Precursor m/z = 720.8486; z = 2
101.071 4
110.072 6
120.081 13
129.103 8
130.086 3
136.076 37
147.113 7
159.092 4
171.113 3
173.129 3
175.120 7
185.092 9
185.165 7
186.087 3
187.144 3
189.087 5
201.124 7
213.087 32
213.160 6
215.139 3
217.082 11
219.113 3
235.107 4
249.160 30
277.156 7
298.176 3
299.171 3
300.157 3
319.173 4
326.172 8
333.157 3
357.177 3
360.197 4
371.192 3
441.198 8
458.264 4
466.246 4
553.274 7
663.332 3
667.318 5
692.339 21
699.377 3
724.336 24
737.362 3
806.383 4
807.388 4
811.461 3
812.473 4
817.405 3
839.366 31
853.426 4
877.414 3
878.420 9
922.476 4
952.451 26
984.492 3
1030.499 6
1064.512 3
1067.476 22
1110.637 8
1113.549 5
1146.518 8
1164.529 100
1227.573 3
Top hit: YLPDIDGNSFSGR (fairly confident, 90%)
Modified residues: none
Chemical formula: C63H93N17O22
Theoretical neutral mass: 1439.6681 Da
Error: +10.1 ppm
Bond coverage: 10 of 12
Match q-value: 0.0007
Precursor neutral mass: 1439.683 Da
Residues whose order the peaks leave open: Y1-L2, S11-G12
Peak labels: y11 1164.529 | imm. Y 136.076 | PD internal 213.087 | y8 839.366 | a2 249.160 | y9 952.451 | y7 724.336 | y10 1067.476 | imm. F 120.081 | PD-CO internal 185.092 | LPD internal 326.172 | PDID internal 441.198 | y11-H2O 1146.518 | y5 553.274 | y1 175.120 | b2 277.156 | y6 667.318 | SF internal 235.107 | y3 319.173 | y4 466.246

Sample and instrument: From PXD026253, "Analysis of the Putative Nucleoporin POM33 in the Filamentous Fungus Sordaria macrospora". Source species: Sordaria macrospora. Experimental condition: material: mycelium; medium: biomalt maize medium (BMM), liquid; time: 3 days growth; extract: anti-TagRFP-T pulldown, in-gel tryptic digest. The digesting enzyme was trypsin. What were the spectra measured on? Q Exactive HF. Fragment m/z values are singly charged equivalents where a charge could be assigned, and as recorded otherwise.